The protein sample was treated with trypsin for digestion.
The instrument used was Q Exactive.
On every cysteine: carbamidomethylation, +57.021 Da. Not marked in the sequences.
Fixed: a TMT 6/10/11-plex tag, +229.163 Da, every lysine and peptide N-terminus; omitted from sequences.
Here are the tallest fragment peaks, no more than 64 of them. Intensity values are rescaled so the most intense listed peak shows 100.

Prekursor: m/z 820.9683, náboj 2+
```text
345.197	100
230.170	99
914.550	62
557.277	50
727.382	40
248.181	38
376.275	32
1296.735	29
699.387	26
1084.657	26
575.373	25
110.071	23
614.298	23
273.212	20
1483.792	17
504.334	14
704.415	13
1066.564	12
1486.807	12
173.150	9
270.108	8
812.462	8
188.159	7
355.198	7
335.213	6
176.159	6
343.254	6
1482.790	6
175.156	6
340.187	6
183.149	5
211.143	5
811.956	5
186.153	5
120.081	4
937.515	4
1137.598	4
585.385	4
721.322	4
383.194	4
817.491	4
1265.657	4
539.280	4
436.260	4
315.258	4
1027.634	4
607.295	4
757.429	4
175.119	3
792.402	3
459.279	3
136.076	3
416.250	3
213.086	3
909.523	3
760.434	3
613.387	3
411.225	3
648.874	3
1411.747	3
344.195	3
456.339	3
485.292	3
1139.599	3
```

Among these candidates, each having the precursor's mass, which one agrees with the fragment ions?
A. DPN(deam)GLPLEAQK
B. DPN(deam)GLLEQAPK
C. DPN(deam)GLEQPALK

Option A, DPN(deam)GLPLEAQK.

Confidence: 0.98
Assigned peaks: 183.149 = int LP-CO; 211.143 = int LP; 213.086 = int PN(deam); 230.170 = tag ion; 270.108 = int PN(deam)G; 340.187 = int PLE; 345.197 = b1; 376.275 = y1; 383.194 = int PN(deam)GL; 411.225 = int PLEA; 504.334 = y2; 539.280 = int PLEAQ; 557.277 = b3; 575.373 = y3; 614.298 = b4; 648.874 = y10²⁺; 699.387 = a5; 704.415 = y4; 727.382 = b5; 811.956 = p-H2O²⁺; 812.462 = p-H2O²⁺ isotope; 817.491 = y5; 909.523 = a7; 914.550 = y6; 937.515 = b7; 1027.634 = y7; 1066.564 = b8; 1084.657 = y8; 1137.598 = b9; 1265.657 = b10; 1296.735 = y10